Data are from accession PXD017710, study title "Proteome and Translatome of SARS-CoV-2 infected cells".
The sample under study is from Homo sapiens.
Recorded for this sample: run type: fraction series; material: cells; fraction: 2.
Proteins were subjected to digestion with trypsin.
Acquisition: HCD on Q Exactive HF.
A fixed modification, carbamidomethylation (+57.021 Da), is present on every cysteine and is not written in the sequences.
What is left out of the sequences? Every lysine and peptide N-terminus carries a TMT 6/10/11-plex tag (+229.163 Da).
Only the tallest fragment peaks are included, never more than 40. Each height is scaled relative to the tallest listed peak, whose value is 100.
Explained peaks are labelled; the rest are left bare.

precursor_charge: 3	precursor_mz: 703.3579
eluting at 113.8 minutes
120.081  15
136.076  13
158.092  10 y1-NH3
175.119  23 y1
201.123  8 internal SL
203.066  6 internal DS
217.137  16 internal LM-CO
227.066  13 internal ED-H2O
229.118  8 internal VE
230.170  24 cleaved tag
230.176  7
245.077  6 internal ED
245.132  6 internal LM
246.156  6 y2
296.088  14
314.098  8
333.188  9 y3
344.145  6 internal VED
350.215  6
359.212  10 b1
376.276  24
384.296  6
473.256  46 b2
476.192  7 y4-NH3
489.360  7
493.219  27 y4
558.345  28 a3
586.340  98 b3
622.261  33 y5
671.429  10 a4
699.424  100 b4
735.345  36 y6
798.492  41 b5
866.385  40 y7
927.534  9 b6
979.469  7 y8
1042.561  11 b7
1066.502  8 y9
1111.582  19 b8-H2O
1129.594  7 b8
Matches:
- ENLLVEDSLMIECSAR 0.99
Theoretical neutral mass: 2107.0492 Da | Mass error: +1.3 ppm | Cleavages seen: 15 of 15 | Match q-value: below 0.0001 | Protein match: Heat shock 70 kDa protein 14 (HSPA14, Q0VDF9) | Species: Homo sapiens | Neutral mass: 2107.052 Da